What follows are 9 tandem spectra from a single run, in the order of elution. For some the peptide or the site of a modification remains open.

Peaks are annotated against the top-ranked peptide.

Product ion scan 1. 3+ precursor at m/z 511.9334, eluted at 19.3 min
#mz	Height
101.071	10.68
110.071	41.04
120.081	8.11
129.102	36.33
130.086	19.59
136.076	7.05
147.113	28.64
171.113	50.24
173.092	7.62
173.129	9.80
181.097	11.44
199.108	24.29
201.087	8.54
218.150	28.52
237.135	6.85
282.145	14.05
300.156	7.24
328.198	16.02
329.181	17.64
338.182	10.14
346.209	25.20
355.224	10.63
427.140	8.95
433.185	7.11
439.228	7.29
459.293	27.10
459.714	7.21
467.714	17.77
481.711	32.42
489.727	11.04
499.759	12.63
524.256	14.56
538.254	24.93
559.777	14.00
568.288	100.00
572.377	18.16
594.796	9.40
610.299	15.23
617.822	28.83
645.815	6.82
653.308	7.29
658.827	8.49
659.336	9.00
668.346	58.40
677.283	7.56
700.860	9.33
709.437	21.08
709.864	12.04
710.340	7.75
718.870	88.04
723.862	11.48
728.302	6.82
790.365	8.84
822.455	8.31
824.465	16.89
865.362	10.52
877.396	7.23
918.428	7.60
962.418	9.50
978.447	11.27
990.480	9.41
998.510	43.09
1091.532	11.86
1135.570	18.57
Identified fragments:
  147.113 y1
  218.150 y2
  346.209 y3
  459.293 y4
  572.377 y5
  709.437 y6
  355.224 y6 2+
  824.465 y7
  998.510 y8
  499.759 y8 2+
  1135.570 y9
  568.288 y9 2+
  617.822 y10 2+
  668.346 y11 2+
  718.870 y12 2+
  199.108 b2
  300.156 b3
  962.418 b8
  481.711 b8 2+
  538.254 b9 2+
  594.796 b10 2+
  658.827 b11 2+
  129.102 y1-H2O
  130.086 y1-NH3
  328.198 y3-H2O
  329.181 y3-NH3
  559.777 y9-NH3 2+
  659.336 y11-H2O 2+
  709.864 y12-H2O 2+
  181.097 b2-H2O
  282.145 b3-H2O
  171.113 a2
  237.135 internal-VH
  338.182 internal-TVH
  427.140 internal-HC[+71.0371]D
  439.228 internal-TTVH
  101.071 imm(Q)
  110.071 imm(H)
Leading candidate: PTTVHC[+71.0371]DHLIQAK
Estimated confidence: 90%

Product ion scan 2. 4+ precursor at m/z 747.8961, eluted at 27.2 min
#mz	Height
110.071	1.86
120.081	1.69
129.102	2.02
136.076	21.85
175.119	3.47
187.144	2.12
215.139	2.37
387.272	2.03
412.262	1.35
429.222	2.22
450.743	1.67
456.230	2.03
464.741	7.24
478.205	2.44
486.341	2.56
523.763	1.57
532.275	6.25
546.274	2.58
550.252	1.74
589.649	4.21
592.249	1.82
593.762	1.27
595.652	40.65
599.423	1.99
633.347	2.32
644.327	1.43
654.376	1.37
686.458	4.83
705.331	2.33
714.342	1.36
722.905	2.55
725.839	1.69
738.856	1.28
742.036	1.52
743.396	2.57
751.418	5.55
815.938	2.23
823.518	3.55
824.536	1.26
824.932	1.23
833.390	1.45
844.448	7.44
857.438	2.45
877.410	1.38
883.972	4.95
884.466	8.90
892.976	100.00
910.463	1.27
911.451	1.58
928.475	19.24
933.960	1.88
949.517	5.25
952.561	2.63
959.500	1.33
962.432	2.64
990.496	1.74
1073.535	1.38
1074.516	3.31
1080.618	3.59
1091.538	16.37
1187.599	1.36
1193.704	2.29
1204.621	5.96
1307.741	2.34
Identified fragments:
  175.119 y1
  387.272 y3
  486.341 y4
  599.423 y5
  686.458 y6
  823.518 y7
  412.262 y7 2+
  952.561 y8
  1080.618 y9
  1193.704 y10
  1307.741 y11
  654.376 y11 2+
  722.905 y12 2+
  751.418 y13 2+
  815.938 y14 2+
  844.448 y15 2+
  892.976 y16 2+
  595.652 y16 3+
  949.517 y17 2+
  633.347 y17 3+
  215.139 b2
  644.327 b6
  743.396 b7
  857.438 b8
  429.222 b8 2+
  928.475 b9
  464.741 b9 2+
  1091.538 b10
  546.274 b10 2+
  1204.621 b11
  883.972 y16-H2O 2+
  884.466 y16-NH3 2+
  910.463 b9-H2O
  911.451 b9-NH3
  456.230 b9-NH3 2+
  1073.535 b10-H2O
  1074.516 b10-NH3
  1187.599 b11-NH3
  187.144 a2
  478.205 internal-PGEGH
  592.249 internal-PGEGHN
  110.071 imm(H)
  136.076 imm(Y)
Leading candidate: LTN[+0.9840]GKEVNAYIPGEGHNLQEHSIVLVR
Estimated confidence: 95%
Calculated monoisotopic mass: 2987.5465 Da
Mass error: +2.9 ppm
Bonds covered: 21 of 26

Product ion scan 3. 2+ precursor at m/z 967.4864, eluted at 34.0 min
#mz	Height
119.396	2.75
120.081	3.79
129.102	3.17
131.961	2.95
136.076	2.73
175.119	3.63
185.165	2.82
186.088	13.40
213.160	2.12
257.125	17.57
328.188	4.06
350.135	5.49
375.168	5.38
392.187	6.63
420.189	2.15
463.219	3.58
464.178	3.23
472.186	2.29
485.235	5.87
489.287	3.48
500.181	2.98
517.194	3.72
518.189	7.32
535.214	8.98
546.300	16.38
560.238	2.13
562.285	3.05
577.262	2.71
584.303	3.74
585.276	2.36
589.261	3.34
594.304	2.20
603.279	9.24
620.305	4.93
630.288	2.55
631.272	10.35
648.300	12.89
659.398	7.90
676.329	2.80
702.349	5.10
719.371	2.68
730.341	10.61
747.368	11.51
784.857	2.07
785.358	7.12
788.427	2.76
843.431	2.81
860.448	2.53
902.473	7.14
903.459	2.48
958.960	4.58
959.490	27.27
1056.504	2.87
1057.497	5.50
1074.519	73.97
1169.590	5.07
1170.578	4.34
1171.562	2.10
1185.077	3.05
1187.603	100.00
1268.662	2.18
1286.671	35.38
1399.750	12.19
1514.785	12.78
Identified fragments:
  175.119 y1
  546.300 y6
  788.427 y8
  902.473 y9
  959.490 y10
  1074.519 y11
  1187.603 y12
  594.304 y12 2+
  1286.671 y13
  1399.750 y14
  1514.785 y15
  186.088 b2
  257.125 b3
  420.189 b4
  535.214 b5
  648.300 b6
  747.368 b7
  860.448 b8
  1056.504 y11-H2O
  1057.497 y11-NH3
  1169.590 y12-H2O
  1170.578 y12-NH3
  1268.662 y13-H2O
  518.189 b5-NH3
  630.288 b6-H2O
  631.272 b6-NH3
  730.341 b7-NH3
  843.431 b8-NH3
  620.305 a6
  719.371 a7
  185.165 internal-LV-CO
  213.160 internal-LV
  328.188 internal-DLV
  350.135 internal-AYD
  463.219 internal-AYDL
  464.178 internal-NAYD
  136.076 imm(Y)
Leading candidate: ANAYDLVLN[+0.9840]GNEIGGGSIR
Estimated confidence: 99%
Calculated monoisotopic mass: 1932.9541 Da
Mass error: +2.1 ppm
Bonds covered: 12 of 18

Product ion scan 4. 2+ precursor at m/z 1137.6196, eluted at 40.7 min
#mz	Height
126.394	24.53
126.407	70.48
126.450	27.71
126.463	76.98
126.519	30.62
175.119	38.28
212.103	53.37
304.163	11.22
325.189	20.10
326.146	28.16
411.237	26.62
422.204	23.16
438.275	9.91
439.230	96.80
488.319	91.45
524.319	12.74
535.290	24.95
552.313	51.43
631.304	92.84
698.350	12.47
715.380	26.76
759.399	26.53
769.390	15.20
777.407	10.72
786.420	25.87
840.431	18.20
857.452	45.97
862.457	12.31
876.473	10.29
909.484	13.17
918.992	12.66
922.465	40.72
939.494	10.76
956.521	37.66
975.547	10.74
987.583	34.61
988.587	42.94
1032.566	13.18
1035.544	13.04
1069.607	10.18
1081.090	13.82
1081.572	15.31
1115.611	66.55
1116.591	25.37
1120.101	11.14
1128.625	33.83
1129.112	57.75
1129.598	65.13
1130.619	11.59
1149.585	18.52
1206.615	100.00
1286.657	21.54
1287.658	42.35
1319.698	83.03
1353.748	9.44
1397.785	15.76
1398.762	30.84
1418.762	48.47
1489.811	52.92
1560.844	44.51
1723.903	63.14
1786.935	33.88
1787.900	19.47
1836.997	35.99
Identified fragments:
  175.119 y1
  488.319 y4
  987.583 y9
  777.407 b7
  876.473 b8
  1286.657 b12
  786.420 b15 2+
  759.399 b7-H2O
  988.587 y9 M+1
  1287.658 b12 M+1
Leading candidate: LTGMAFRVPTPDVSVVDLTVR with an M+1 precursor
Estimated confidence: 90%
Calculated monoisotopic mass: 2272.2249 Da
Bonds covered: 6 of 20

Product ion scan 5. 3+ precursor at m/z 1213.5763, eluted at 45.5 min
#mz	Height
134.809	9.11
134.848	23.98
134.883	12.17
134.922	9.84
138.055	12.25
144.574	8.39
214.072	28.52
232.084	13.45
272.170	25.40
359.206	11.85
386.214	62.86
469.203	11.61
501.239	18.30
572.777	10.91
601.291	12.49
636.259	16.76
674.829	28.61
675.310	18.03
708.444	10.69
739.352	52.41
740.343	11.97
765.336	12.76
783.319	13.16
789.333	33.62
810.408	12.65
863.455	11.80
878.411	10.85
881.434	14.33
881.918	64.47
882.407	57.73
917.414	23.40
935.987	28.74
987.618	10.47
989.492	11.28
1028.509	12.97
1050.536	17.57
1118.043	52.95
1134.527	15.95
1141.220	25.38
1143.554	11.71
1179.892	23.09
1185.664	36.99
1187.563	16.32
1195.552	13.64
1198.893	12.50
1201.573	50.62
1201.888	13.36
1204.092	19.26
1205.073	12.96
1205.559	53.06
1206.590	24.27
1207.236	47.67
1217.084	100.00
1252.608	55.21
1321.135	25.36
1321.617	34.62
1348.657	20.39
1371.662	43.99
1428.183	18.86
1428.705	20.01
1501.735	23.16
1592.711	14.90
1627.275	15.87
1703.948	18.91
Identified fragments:
  272.170 y2
  386.214 y3
  501.239 y4
  789.333 y6
  917.414 y7
  572.777 y9 2+
  1201.573 y10
  601.291 y10 2+
  1348.657 y11
  674.829 y11 2+
  739.352 y12 2+
  1592.711 y13
  881.918 y15 2+
  1118.043 y19 2+
  1217.084 y21 2+
  1252.608 y22 2+
  1321.135 y23 2+
  1371.662 y24 2+
  1428.183 y25 2+
  1501.735 y26 2+
  1141.220 y30 3+
  636.259 b6
  783.319 b7
  1134.527 b10
  1205.559 b11
  878.411 b8-H2O
  1187.563 b11-H2O
  1207.236 prec-H2O 3+
Leading candidate: TN[+0.9840]GSQFFITHAPTPFLDGLDEFGNLKNC[+71.0371]DNPR with an M+1 precursor
Estimated confidence: 90%

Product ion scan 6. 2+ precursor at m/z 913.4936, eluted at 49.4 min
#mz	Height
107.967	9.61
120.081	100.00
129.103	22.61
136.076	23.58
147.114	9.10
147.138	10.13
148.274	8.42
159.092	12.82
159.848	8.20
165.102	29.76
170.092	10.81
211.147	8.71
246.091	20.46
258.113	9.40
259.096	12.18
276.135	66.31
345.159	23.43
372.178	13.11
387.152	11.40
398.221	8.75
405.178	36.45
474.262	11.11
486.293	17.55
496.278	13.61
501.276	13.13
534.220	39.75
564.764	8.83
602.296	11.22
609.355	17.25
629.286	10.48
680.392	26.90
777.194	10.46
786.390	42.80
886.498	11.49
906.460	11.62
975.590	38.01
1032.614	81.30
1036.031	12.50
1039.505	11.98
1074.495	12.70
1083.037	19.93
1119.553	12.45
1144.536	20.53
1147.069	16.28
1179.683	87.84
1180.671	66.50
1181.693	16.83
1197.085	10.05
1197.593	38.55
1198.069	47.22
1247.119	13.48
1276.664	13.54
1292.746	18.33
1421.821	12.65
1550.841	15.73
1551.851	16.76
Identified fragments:
  147.114 y1
  496.278 y4
  609.355 y5
  680.392 y6
  975.590 y9
  1032.614 y10
  1179.683 y11
  1292.746 y12
  1421.821 y13
  1550.841 y14
  276.135 b2
  405.178 b3
  534.220 b4
  129.103 y1-H2O
  629.286 b5-H2O
  259.096 internal-EE
  372.178 internal-EEI
  387.152 internal-QEE
  120.081 imm(F)
  1551.851 y14 M+1
Leading candidate: FQEEIFGPVVALTTFK
Estimated confidence: 99%
Calculated monoisotopic mass: 1824.9662 Da
Mass error: +3.5 ppm
Bonds covered: 10 of 15

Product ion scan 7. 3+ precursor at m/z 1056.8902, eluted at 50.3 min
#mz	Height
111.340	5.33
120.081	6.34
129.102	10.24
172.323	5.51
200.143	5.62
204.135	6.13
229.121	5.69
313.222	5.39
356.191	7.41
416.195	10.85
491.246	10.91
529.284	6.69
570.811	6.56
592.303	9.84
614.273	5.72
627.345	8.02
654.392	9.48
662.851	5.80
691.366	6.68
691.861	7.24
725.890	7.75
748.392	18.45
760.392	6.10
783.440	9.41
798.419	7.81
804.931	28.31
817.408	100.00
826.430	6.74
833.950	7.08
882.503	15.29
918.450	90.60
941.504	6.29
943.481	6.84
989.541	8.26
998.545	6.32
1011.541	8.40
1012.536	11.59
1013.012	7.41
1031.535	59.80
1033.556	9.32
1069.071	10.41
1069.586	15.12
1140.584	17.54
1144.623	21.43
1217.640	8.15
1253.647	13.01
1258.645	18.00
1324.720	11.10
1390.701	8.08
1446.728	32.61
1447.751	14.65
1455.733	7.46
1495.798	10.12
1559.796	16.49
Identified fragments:
  204.135 y2
  491.246 y5
  592.303 y6
  817.408 y8
  918.450 y9
  1031.535 y10
  1144.623 y11
  1258.645 y12
  1446.728 y14
  1559.796 y15
  313.222 b3
  654.392 b6
  783.440 b7
  882.503 b8
  1011.541 b9
  1140.584 b10
  627.345 b11 2+
  1324.720 b12
  662.851 b12 2+
  691.366 b13 2+
  1495.798 b14
  748.392 b14 2+
  804.931 b15 2+
  1012.536 b19 2+
  1069.071 b20 2+
  129.102 y1-H2O
  356.191 internal-IAGN
  416.195 internal-IGMN
  614.273 internal-PQTSAE
  691.861 b13 2+ M+1
Leading candidate: LAKNLNEVEEIAGNIIGMNLITPQTSAEGK with an M+1 precursor
Estimated confidence: 90%
Calculated monoisotopic mass: 3166.6544 Da
Bonds covered: 20 of 29

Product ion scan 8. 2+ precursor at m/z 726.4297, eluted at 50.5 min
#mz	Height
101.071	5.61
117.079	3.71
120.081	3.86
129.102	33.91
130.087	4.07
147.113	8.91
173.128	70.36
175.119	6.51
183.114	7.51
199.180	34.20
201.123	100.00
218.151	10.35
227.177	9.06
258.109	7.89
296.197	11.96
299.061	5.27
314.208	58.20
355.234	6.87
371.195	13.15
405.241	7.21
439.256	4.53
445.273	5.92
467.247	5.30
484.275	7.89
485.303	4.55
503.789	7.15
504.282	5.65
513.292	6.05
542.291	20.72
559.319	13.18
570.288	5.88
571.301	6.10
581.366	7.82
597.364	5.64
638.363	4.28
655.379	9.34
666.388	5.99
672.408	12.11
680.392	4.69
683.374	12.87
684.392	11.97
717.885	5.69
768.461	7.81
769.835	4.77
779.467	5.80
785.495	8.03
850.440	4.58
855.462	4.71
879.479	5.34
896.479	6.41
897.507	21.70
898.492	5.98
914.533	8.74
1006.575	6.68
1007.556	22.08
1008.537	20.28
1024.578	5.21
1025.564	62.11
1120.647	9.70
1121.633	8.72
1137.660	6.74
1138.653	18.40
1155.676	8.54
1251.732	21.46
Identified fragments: none made
Leading candidate: none found

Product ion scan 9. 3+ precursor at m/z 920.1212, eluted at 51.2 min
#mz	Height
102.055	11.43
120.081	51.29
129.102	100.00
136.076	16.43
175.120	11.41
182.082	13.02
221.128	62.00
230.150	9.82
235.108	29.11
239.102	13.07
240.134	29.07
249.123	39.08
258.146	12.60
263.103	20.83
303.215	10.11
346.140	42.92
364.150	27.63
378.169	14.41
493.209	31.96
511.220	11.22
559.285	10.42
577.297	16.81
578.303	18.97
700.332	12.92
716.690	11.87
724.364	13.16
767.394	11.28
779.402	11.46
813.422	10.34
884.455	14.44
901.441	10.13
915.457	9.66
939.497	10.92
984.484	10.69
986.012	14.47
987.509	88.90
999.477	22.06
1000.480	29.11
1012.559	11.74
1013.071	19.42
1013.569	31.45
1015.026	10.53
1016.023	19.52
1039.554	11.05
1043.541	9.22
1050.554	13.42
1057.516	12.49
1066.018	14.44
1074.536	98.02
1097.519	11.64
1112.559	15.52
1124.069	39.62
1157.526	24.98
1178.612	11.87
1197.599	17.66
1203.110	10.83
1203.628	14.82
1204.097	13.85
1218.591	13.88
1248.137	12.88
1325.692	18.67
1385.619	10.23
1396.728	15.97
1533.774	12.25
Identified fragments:
  175.120 y1
  303.215 y2
  779.402 y6
  1050.554 y9
  1178.612 y10
  1325.692 y11
  1396.728 y12
  1533.774 y13
  767.394 y13 2+
  987.509 y17 2+
  1074.536 y18 2+
  1124.069 y19 2+
  1197.599 y20 2+
  1248.137 y21 2+
  263.103 b2
  364.150 b3
  511.220 b4
  1066.018 y18-NH3 2+
  346.140 b3-H2O
  493.209 b4-H2O
  235.108 a2
  221.128 internal-FT-CO
  230.150 internal-EK-CO
  240.134 internal-EK-H2O
  249.123 internal-FT
  258.146 internal-EK
  102.055 imm(E)
  120.081 imm(F)
Leading candidate: DFTFVC[+71.0371]PTELHAFQSALAEFEKR with an M+1 precursor
Estimated confidence: 90%

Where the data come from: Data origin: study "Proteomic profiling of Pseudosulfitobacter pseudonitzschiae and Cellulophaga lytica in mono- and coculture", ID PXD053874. Species listed for the study: Cellulophaga lytica and Pseudosulfitobacter pseudonitzschiae. Proteolysis: trypsin. Mass spectrometer: Orbitrap Exploris 480. Fragmentation method: HCD.